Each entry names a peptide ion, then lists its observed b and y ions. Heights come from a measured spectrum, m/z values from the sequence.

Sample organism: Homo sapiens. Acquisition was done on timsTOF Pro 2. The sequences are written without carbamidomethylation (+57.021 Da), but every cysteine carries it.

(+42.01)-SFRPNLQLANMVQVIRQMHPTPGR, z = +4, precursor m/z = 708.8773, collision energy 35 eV
  329.193 <33> <y3>
  443.233 <35> <b7^2+>
  535.293 <100> <b9^2+>
  540.280 <73> <y9^2+>
  710.385 <84> <y12^2+>
  759.920 <21> <y13^2+>
  825.440 <41> <y14^2+>
  885.458 <35> <b7>
  998.542 <16> <b8>
  1079.553 <40> <y9>

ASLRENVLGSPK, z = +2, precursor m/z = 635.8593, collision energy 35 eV
  244.166 <75> <y2>
  331.198 <59> <y3>
  428.262 <27> <b4>
  557.304 <84> <b5>
  770.416 <100> <b7>
  883.500 <82> <b8>
  999.558 <48> <y9>
  1027.553 <52> <b10>
  1124.606 <93> <b11>

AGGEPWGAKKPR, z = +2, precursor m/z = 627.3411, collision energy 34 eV
  272.172 <48> <y2>
  315.130 <41> <b4>
  400.267 <10> <y3>
  412.183 <21> <b5>
  528.362 <10> <y4>
  598.262 <20> <b6>
  599.399 <33> <y5>
  655.283 <34> <b7>
  656.420 <100> <y6>
  842.500 <34> <y7>
  939.552 <25> <y8>
  982.510 <12> <b10>

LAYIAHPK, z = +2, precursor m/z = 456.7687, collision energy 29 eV
  244.166 <32> <y2>
  348.192 <28> <b3>
  381.224 <43> <y3>
  452.262 <19> <y4>
  565.346 <70> <y5>
  728.409 <100> <y6>
  799.446 <8> <y7>

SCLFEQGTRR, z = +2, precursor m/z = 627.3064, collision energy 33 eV
  248.070 <15> <b2>
  331.220 <54> <y2>
  361.154 <74> <b3>
  489.289 <16> <y4>
  508.222 <34> <b4>
  617.348 <71> <y5>
  637.265 <100> <b5>
  765.324 <15> <b6>
  1006.543 <68> <y8>
  1079.494 <35> <b9>

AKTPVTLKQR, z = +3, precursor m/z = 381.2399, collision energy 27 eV
  301.187 <20> <b3>
  303.178 <37> <y2>
  323.206 <17> <y5^2+>
  398.240 <14> <b4>
  421.266 <24> <y7^2+>
  431.272 <35> <y3>
  497.308 <17> <b5>
  544.357 <51> <y4>
  645.404 <100> <y5>
  744.473 <41> <y6>
  841.525 <7> <y7>

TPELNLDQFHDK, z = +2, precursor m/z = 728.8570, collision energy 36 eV
  199.108 <39> <b2>
  328.150 <100> <b3>
  399.199 <60> <y3>
  441.234 <57> <b4>
  546.267 <58> <y4>
  555.277 <64> <b5>
  668.361 <58> <b6>
  674.326 <47> <y5>
  783.388 <14> <b7>
  789.353 <38> <y6>
  902.437 <34> <y7>
  911.447 <17> <b8>
  1016.480 <39> <y8>
  1058.515 <38> <b9>
  1129.564 <41> <y9>
  1195.574 <21> <b10>
  1258.606 <30> <y10>
  1310.601 <8> <b11>
  1355.659 <7> <y11>